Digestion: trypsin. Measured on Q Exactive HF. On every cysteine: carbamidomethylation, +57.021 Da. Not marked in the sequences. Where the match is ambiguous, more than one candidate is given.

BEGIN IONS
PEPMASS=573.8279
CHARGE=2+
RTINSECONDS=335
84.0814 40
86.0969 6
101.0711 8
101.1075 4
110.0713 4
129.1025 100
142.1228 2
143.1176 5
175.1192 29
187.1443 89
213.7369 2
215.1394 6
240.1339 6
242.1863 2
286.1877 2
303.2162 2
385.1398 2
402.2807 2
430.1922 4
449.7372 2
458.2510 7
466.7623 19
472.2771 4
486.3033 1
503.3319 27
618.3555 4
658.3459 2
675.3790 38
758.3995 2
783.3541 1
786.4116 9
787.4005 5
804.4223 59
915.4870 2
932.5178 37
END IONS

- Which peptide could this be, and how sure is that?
  TIKEGDTVKR, very strong, 99%

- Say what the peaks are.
  84.0814 K-NH3 immonium
86.0969 L/I immonium
101.1075 K immonium
175.1192 y1
187.1443 a2
215.1394 b2
242.1863 int(IK)
286.1877 y2-NH3
303.2162 y2
402.2807 y3
430.1922 int(KEGD)
458.2510 y8-NH3^2+
466.7623 y8^2+
472.2771 b4
486.3033 y4-NH3
503.3319 y4
618.3555 y5
675.3790 y6
786.4116 y7-H2O
787.4005 y7-NH3
804.4223 y7
915.4870 y8-NH3
932.5178 y8